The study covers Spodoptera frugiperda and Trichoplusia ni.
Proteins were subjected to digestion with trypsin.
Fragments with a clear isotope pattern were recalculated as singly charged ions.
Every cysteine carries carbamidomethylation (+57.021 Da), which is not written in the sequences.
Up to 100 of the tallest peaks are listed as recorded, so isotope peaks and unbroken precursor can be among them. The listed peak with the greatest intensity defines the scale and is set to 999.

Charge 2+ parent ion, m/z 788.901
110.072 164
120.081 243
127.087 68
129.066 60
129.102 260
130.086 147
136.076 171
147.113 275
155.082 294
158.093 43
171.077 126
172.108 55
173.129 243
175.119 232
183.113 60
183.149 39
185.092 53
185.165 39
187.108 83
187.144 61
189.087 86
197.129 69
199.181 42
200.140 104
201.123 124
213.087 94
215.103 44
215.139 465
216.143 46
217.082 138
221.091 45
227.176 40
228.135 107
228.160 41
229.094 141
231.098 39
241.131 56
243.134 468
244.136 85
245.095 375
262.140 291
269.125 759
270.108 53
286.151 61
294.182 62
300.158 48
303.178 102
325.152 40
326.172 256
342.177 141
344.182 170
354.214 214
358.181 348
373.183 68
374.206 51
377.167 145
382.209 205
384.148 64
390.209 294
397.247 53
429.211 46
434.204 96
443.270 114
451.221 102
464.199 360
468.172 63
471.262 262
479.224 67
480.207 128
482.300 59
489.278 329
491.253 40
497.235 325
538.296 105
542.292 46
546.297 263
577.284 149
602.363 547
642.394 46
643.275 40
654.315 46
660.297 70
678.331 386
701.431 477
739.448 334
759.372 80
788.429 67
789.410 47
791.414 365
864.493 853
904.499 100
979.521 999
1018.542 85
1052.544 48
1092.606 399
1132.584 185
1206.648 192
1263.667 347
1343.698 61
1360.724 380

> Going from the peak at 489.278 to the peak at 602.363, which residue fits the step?
A residue mass of 113.084, that of leucine or isoleucine (L/I), matches the observed gap of 113.085.

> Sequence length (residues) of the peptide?
It contains 15 residues.

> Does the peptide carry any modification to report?
No modification to report.

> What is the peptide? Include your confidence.
- TDPGNLDYVIVSGAR, 99%

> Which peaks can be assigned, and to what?
y1 = 175.119; y3 = 303.178; y4 = 390.209; y5 = 489.278; y6 = 602.363; y7 = 701.431; y8 = 864.493; y9 = 979.521; y10 = 1092.606; y11 = 1206.648; y12 = 1263.667; y13 = 1360.724; b2 = 217.082; y1-NH3 = 158.093; y3-NH3 = 286.151; y4-NH3 = 373.183; y5-H2O = 471.262; y10-NH3++ = 538.296; y13-NH3 = 1343.698; b5-NH3 = 468.172; a2 = 189.087; int. PGN = 269.125; int. DPG = 270.108; int. PGNL = 382.209; int. DPGN = 384.148; int. LDYV = 491.253; int. PGNLD = 497.235; int. PGNLDY = 660.297; Imm-Y = 136.076

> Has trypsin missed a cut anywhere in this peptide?
Zero missed sites.

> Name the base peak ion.
That peak, m/z 979.521, is y9: the last 9 residues (DYVIVSGAR), charge 1+.

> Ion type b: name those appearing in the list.
b2.

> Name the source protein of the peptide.
SFRICE_001280 (SFRICE_001280, A0A2H1VQ28, Spodoptera frugiperda), residues 101 to 115 (not unique: other genes encoding it, 2).